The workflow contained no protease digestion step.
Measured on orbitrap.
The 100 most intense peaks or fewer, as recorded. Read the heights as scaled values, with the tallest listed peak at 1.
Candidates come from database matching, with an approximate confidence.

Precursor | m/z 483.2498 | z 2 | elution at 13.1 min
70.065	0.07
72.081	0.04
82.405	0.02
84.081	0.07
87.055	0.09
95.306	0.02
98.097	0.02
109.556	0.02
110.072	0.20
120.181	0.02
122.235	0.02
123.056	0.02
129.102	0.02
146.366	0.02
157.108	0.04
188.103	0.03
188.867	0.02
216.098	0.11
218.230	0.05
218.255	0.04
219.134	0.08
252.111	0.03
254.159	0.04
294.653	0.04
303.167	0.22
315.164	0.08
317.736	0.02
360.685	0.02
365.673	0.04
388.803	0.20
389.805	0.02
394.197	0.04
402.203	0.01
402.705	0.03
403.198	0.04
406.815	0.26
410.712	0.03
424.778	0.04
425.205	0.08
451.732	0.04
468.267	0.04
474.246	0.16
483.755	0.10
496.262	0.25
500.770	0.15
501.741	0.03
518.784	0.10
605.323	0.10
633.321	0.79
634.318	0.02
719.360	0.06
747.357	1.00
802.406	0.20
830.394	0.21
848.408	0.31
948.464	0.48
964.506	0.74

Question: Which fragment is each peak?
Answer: 219.13 y2 +TV, 254.16 b2 +RP, 496.26 b4 +NQ, 633.32 b5 +H, 747.36 b6 +N, 848.41 b7 +T, 315.16 y3-H2O, 365.67 b6-NH3++, 830.39 b7-H2O, 468.27 a4, 605.32 a5, 474.25 precursor-H2O++, 188.10 int(NT-CO), 216.10 int(NT), 70.07 imm. P, 72.08 imm. V, 87.06 imm. N, 110.07 imm. H, 634.32 b5 isotope

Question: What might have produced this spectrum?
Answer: RPNQHNTV (confidence 98%)

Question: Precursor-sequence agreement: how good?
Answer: +1.2 ppm, based on a calculated m/z of 483.2492.

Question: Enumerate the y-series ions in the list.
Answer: y2.